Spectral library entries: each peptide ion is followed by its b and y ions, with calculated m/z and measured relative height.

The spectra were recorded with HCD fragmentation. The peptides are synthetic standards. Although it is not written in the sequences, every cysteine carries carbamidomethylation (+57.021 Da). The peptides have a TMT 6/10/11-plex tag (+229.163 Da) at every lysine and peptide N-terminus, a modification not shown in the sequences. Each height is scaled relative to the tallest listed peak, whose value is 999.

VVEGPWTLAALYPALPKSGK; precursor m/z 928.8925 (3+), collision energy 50
329.2386 609 b1
376.2757 60 y1
428.3070 380 b2
433.2972 60 y2
487.8236 50 y5(2+)
520.3292 100 y3
557.3496 500 b3
614.3711 999 b4
711.4238 60 b5
877.5871 30 y4
897.5032 190 b6
974.6399 160 y5
998.5508 180 b7
1087.7240 20 y6
1111.6349 50 b8
1182.6720 60 b9
1253.7091 20 b10
1255.8138 20 y8

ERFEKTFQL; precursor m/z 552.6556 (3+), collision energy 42
132.1019 864 y1
258.1606 999 b2(2+)
260.1605 351 y2
331.6948 81 b3(2+)
359.2128 756 b1
396.2161 783 b4(2+)
497.7922 81 y6(2+)
571.3264 54 y7(2+)
574.8450 216 b5(2+)
625.3689 297 b6(2+)
649.3770 351 y8(2+)
698.9031 351 b7(2+)
791.4249 729 b4
865.5345 162 y5
994.5771 108 y6
1141.6455 108 y7

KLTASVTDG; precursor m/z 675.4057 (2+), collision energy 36
191.0663 50 y2
292.1139 80 y3
436.8021 250 b4(2+)
480.3181 999 b5(2+)
529.8524 450 b6(2+)
580.3762 300 b7(2+)
587.4281 70 b1
637.8896 619 b8(2+)
700.5121 30 b2
801.5599 30 b3
872.5970 50 b4
959.6290 100 b5
1058.6974 40 b6

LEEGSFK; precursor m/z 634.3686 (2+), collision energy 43
343.2543 859 b1
376.2757 999 y1
472.2969 839 b2
523.3442 390 y2
601.3395 480 b3
610.3762 190 y3
658.3609 240 b4
667.3976 509 y4
745.3929 290 b5
796.4402 250 y5
925.4828 290 y6

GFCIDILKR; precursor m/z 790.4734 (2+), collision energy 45
175.1190 589 y1
287.1917 390 b1
379.7761 40 y4(2+)
434.2601 230 b2
532.3768 70 y2
594.2907 360 b3
645.4609 50 y3
707.3748 100 b4
758.5450 410 y4
822.4017 999 b5
873.5719 50 y5
935.4858 160 b6
986.6560 20 y6
1048.5698 70 b7
1293.7550 20 y8

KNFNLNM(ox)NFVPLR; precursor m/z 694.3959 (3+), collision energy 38
175.1190 559 y1
288.2030 30 y2
294.2177 100 b1(2+)
351.2392 210 b2(2+)
385.2558 509 y3
424.7733 230 b3(2+)
481.7948 999 b4(2+)
484.3242 150 y4
538.3369 340 b5(2+)
587.4281 60 b1
595.3583 529 b6(2+)
631.3926 140 y5
668.8760 80 b7(2+)
701.4710 50 b2
725.8975 130 b8(2+)
745.4355 240 y6
799.4317 50 b9(2+)
848.5394 20 b3
848.9659 10 b10(2+)
892.4709 20 y7
954.0343 20 b12(2+)
962.5824 110 b4
1006.5139 20 y8
1075.6664 20 b5
1189.7094 10 b6

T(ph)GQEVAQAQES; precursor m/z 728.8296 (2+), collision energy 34
106.0499 210 y1
235.0925 200 y2
363.1510 380 y3
411.1842 320 b1
434.1881 60 y4
468.2057 40 b2
562.2467 20 y5
596.2643 280 b3
633.2839 20 y6
725.3068 999 b4
824.3752 919 b5
895.4124 679 b6
1023.4709 400 b7
1094.5081 210 b8
1222.5667 30 b9

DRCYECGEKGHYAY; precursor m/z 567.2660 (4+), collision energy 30
182.0812 70 y1
253.1183 60 y2
416.1816 20 y3
477.2211 10 b5(2+)
552.9340 70 b9(3+)
571.9412 320 b10(3+)
585.7471 10 b7(2+)
617.6274 999 b11(3+)
650.2684 20 b8(2+)
657.3109 20 y9(2+)
671.9819 80 b12(3+)
695.6609 40 b13(3+)

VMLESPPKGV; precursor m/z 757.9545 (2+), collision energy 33
329.2386 699 b1
363.7392 60 y5(2+)
460.2791 390 b2
532.3656 40 y3
573.3632 310 b3
593.8388 90 y9(2+)
629.4184 210 y4
670.9042 370 b8(2+)
699.4150 500 b9(2+)
702.4058 559 b4
726.4711 999 y5
789.4378 539 b5
813.5032 500 y6
942.5458 230 y7
1055.6299 200 y8
1186.6703 330 y9

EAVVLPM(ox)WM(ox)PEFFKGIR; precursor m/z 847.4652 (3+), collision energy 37
175.1190 210 y1
288.2030 20 y2
345.2245 60 y3
351.7448 20 y4(2+)
359.2128 310 b1
425.2790 20 y5(2+)
430.2499 390 b2
498.8132 130 y6(2+)
529.3184 689 b3
611.8609 320 y8(2+)
628.3867 999 b4
702.4824 20 y4
741.4708 939 b5
778.4183 10 y10(2+)
838.5236 30 b6
849.5508 30 y5
985.5590 50 b7
996.6192 50 y6
1125.6617 20 y7
1222.7146 240 y8

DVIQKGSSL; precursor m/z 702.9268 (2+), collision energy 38
219.1339 26 y2
345.1971 999 b1
444.2656 762 b2
521.8367 394 b5(2+)
550.3474 276 b6(2+)
557.3496 618 b3
593.8635 408 b7(2+)
637.3795 302 b8(2+)
685.4082 486 b4
720.4453 421 y5
848.5039 368 y6
961.5880 302 y7
1042.6661 26 b5
1060.6564 237 y8

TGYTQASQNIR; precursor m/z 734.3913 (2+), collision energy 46
175.1190 999 y1
288.2030 210 y2
331.2179 330 b1
388.2393 490 b2
402.2459 120 y3
530.3045 70 y4
551.3027 729 b3
617.3365 120 y5
652.3503 470 b4
688.3737 110 y6
780.4089 509 b5
816.4323 80 y7
851.4460 220 b6
917.4799 70 y8
938.4781 110 b7
1066.5366 30 b8
1080.5432 30 y9
1137.5647 80 y10
1180.5796 20 b9